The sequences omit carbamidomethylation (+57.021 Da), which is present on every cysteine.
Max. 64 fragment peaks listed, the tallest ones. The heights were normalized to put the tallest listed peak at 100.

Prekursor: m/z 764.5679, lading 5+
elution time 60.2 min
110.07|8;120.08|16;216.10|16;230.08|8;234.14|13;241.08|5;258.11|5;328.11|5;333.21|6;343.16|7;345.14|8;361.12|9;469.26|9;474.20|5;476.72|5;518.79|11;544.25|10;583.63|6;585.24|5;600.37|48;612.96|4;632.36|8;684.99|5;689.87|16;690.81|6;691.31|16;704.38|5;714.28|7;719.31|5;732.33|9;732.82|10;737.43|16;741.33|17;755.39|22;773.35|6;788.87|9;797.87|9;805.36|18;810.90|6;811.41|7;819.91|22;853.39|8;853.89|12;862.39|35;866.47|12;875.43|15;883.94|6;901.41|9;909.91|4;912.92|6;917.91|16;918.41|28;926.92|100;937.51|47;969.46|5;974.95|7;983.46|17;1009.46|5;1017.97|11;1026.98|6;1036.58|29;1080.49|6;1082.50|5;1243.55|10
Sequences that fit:
1. ERSGNFNFGAYHTLEEISQEMDNLVAEHPGLVSK - near certain, 99%
Modifications: none
Molecular formula: C166H252N46O56S
Monoisotopic mass: 3817.8006 Da
Mass error: +0.7 ppm
Intensity explained: 91%
Bond coverage: 25 of 33
Source protein: Carboxypeptidase A2 (CPA2, P48052)
Species: Homo sapiens
Observed mass: 3817.803 Da
Order not shown by the fragments: E1-N5, N23-L24, P29-L31, S33-K34
Labelled peaks: H immonium (110.07) | F immonium (120.08) | int SQ (216.10) | int DN (230.08) | y2 (234.14) | int QE (258.11) | y3 (333.21) | int DNL (343.16) | int SQE (345.14) | int MDN (361.12) | y9^2+ (469.26) | int MDNL (474.20) | b8^2+ (476.72) | y10^2+ (518.79) | b5 (544.25) | y6 (600.37) | y12^2+ (632.36) | b18^3+ (684.99) | y13^2+ (689.87) | b12^2+ (690.81) | b6 (691.31) | b13-H2O^2+ (732.33) | b13-NH3^2+ (732.82) | y7 (737.43) | b13^2+ (741.33) | y14^2+ (755.39) | b14-H2O^2+ (788.87) | b14^2+ (797.87) | b7 (805.36) | y15-H2O^2+ (810.90) | y15-NH3^2+ (811.41) | y15^2+ (819.91) | b15-H2O^2+ (853.39) | b15-NH3^2+ (853.89) | b15^2+ (862.39) | y8 (866.47) | y16-NH3^2+ (875.43) | y16^2+ (883.94) | b16-H2O^2+ (917.91) | b16-NH3^2+ (918.41) | b16^2+ (926.92) | y9 (937.51) | b17-NH3^2+ (974.95) | b17^2+ (983.46) | b9 (1009.46) | b18-H2O^2+ (1017.97) | b18^2+ (1026.98) | y10 (1036.58) | b10 (1080.49) | b19-NH3^2+ (1082.50) | b11 (1243.55)

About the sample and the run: The sample originates from Homo sapiens. The peptides result from digestion with trypsin. Fragment ions were generated by HCD.